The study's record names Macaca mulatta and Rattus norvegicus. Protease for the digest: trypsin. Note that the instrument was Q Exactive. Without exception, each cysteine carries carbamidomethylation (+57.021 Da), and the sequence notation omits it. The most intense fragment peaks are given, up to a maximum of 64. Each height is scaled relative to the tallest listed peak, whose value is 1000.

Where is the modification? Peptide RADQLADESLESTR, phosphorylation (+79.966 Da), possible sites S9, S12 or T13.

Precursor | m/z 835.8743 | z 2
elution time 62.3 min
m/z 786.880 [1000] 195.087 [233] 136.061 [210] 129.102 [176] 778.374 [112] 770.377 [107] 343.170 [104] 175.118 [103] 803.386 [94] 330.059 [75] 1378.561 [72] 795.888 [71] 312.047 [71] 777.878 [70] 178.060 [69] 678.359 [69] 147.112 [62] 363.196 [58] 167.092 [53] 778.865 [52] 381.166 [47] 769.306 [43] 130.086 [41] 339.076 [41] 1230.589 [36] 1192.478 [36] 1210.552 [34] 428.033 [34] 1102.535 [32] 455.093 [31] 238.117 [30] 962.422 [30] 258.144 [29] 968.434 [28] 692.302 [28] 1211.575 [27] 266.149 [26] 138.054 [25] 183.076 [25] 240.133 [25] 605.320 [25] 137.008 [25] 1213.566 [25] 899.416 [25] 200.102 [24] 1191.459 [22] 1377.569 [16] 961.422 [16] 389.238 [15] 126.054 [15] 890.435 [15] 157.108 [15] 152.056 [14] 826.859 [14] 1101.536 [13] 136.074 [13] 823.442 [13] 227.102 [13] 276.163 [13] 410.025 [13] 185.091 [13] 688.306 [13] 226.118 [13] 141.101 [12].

Judged by y(3) at 363.196 and y(5) at 605.320, the fit is to S9 and not to S12. The modification must be on S9, not on T13, to fit y(2) at 276.163, y(3) at 363.196 and y(5) at 605.320. Site = S9; peptide = RADQLADES(+79.97)LESTR.

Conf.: confident
Identified fragments: 157.108 (y(1)-H2O), 175.118 (y(1)), 276.163 (y(2)), 343.170 (b(3)), 363.196 (y(3)), 605.320 (y(5)), 770.377 (b(7)), 786.880 (parent-H3PO4++), 803.386 (y(7)-H3PO4), 826.859 (parent-H2O++), 899.416 (b(8)), 968.434 (b(9)-H3PO4), 1102.535 (y(10)-H3PO4), 1210.552 (b(11)-H3PO4), 1230.589 (y(11)-H3PO4), 1377.569 (b(12)-H2O)